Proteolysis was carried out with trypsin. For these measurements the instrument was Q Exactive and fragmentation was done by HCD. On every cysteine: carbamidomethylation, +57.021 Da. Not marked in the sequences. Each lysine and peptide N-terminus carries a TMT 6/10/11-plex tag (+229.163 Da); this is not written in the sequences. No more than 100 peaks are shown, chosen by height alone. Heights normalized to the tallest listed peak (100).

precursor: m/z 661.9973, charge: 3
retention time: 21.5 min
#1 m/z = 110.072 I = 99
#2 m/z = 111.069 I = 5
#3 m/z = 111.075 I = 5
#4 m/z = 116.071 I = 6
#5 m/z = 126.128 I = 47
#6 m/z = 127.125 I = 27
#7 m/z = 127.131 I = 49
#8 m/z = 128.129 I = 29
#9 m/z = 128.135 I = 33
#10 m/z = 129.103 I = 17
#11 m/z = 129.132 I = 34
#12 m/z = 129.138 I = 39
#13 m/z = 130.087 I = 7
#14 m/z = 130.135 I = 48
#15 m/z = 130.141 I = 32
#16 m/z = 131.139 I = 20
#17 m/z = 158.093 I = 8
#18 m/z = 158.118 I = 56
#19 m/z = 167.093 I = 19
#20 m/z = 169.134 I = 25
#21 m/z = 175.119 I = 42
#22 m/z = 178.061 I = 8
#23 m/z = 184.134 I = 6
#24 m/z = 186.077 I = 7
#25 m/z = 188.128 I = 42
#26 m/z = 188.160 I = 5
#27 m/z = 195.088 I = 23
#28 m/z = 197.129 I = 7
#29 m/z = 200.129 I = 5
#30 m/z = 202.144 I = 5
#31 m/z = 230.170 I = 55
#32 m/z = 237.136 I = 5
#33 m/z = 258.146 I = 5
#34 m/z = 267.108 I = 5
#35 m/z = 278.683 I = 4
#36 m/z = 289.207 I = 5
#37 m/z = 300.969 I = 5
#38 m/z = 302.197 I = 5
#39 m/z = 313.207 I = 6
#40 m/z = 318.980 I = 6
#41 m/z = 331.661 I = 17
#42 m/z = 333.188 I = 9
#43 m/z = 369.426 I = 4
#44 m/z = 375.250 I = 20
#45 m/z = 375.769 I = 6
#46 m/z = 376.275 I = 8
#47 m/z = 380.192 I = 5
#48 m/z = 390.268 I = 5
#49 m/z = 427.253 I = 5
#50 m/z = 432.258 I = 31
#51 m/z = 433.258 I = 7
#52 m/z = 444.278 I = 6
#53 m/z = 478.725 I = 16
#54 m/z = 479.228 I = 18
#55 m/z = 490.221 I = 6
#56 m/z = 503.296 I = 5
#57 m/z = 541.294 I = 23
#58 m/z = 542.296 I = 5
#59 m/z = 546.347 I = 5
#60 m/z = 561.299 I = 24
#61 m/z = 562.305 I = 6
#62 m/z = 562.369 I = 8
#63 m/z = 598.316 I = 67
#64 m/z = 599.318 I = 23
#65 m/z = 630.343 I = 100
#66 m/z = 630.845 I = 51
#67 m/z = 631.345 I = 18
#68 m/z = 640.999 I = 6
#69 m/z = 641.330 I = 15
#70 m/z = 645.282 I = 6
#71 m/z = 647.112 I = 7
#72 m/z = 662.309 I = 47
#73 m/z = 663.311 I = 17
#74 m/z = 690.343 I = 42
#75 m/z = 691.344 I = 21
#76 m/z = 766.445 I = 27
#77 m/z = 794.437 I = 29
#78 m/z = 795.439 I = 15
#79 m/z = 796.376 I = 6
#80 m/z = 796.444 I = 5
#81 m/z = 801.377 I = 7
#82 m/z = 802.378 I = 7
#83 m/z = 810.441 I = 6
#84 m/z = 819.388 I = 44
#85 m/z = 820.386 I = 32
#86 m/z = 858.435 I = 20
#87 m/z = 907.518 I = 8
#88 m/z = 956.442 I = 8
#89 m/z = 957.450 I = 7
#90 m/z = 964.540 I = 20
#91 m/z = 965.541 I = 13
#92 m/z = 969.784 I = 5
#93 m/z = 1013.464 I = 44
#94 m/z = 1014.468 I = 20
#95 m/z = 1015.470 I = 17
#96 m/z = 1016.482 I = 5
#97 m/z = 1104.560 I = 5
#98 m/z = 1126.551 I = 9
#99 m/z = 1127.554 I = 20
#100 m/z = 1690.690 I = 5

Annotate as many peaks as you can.
175.12,y1
333.19,y3
432.26,y4
561.30,y5
690.34,y6
819.39,y7
956.44,y8
478.73,y8++
1013.46,y9
1126.55,y10
858.44,b6
158.09,y1-NH3
801.38,y7-H2O
427.25,b2-CH4SO
541.29,b3-CH4SO
598.32,b4-CH4SO
645.28,b4-NH3
794.44,b6-CH4SO
907.52,b7-CH4SO
964.54,b8-CH4SO
258.15,internal VGT
110.07,Imm-H
230.17,intact tag
126.13,reporter ion
127.13,reporter ion
127.13,reporter ion
128.13,reporter ion
128.14,reporter ion
129.13,reporter ion
129.14,reporter ion
130.14,reporter ion
130.14,reporter ion
131.14,reporter ion
111.08,Imm-H M+1
433.26,y4 M+1
479.23,y8++ M+1
542.30,b3-CH4SO M+1
562.31,y5 M+1
599.32,b4-CH4SO M+1
691.34,y6 M+1
795.44,b6-CH4SO M+1
796.44,b6-CH4SO M+2
820.39,y7 M+1
957.45,y8 M+1
965.54,b8-CH4SO M+1
1014.47,y9 M+1
1015.47,y9 M+2
1016.48,y9 M+3

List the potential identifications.
M(ox)NNGPVLGHEEEVGTR - 0.99

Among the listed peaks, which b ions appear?
b6.